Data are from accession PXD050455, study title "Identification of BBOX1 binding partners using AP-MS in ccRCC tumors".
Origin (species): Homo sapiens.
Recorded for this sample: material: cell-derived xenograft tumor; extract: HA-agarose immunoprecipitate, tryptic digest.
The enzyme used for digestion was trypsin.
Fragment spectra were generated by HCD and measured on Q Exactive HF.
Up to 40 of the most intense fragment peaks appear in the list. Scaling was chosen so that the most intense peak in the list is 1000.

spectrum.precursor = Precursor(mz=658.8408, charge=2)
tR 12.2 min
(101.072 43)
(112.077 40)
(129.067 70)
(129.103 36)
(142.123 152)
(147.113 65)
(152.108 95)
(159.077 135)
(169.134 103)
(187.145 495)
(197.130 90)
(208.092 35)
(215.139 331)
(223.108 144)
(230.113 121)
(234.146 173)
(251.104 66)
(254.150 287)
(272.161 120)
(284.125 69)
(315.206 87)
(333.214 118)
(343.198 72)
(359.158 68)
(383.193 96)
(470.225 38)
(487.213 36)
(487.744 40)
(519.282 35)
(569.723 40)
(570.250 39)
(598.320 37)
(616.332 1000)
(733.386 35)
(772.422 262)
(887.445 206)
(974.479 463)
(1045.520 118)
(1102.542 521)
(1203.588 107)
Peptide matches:
  LTGASDK(fo)PGEVSK - 90%
Error: +3.9 ppm | Taxon: Homo sapiens | Order not fixed by the main ion series: G9-E10
Annotation:
(101.072 43) internal GA-CO
(112.077 40) unknown
(129.067 70) internal GA
(129.103 36) y1-H2O
(142.123 152) unknown
(147.113 65) y1
(152.108 95) unknown
(159.077 135) internal TG
(169.134 103) unknown
(187.145 495) a2
(197.130 90) b2-H2O
(208.092 35) unknown
(215.139 331) b2
(223.108 144) unknown
(230.113 121) internal TGA
(234.146 173) y2
(251.104 66) unknown
(254.150 287) b3-H2O
(272.161 120) b3
(284.125 69) internal PGE
(315.206 87) y3-H2O
(333.214 118) y3
(343.198 72) b4
(359.158 68) internal SDK(fo)
(383.193 96) internal PGEV
(470.225 38) internal PGEVS
(487.213 36) unknown
(487.744 40) y9^2
(519.282 35) y5
(569.723 40) unknown
(570.250 39) unknown
(598.320 37) y6-H2O
(616.332 1000) y6
(733.386 35) unknown
(772.422 262) y7
(887.445 206) y8
(974.479 463) y9
(1045.520 118) y10
(1102.542 521) y11
(1203.588 107) y12